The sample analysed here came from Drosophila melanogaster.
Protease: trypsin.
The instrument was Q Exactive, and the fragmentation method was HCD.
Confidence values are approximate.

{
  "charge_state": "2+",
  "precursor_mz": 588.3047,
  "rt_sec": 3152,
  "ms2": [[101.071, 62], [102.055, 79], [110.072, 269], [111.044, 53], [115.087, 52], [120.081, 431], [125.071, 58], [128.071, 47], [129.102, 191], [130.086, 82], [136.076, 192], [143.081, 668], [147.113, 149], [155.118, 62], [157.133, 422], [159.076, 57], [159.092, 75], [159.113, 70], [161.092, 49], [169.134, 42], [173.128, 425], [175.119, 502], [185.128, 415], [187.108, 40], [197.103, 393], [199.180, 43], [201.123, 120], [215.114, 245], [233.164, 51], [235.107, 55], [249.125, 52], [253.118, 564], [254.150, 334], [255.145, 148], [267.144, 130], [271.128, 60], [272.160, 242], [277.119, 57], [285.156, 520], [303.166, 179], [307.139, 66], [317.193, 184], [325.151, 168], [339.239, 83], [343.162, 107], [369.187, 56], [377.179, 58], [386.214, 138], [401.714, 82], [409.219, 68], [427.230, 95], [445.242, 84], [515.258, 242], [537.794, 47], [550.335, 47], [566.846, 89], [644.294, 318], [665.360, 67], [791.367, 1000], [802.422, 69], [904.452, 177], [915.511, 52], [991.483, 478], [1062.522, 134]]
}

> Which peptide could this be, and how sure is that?
LASIFEENPR, probability 99%

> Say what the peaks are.
102.055 -> immonium E | 120.081 -> immonium F | 157.133 -> a2 | 159.076 -> internal-AS | 173.128 -> internal-SI-CO | 175.119 -> y1 | 185.128 -> b2 | 201.123 -> internal-SI | 249.125 -> internal-FE-CO | 254.150 -> b3-H2O | 255.145 -> y2-NH3 | 272.160 -> b3 | 277.119 -> internal-FE | 369.187 -> y3-NH3 | 386.214 -> y3 | 515.258 -> y4 | 644.294 -> y5 | 791.367 -> y6 | 991.483 -> y8 | 1062.522 -> y9

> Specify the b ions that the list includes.
b2 and b3.

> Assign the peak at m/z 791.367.
m/z: 791.367 | Ion: y6 | Description: the last 6 residues (FEENPR), charge 1+

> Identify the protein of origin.
Zinc finger protein pita (pita, Q95RQ8), residues 27 to 36.

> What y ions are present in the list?
y1, y3, y4, y5, y6, y8 and y9.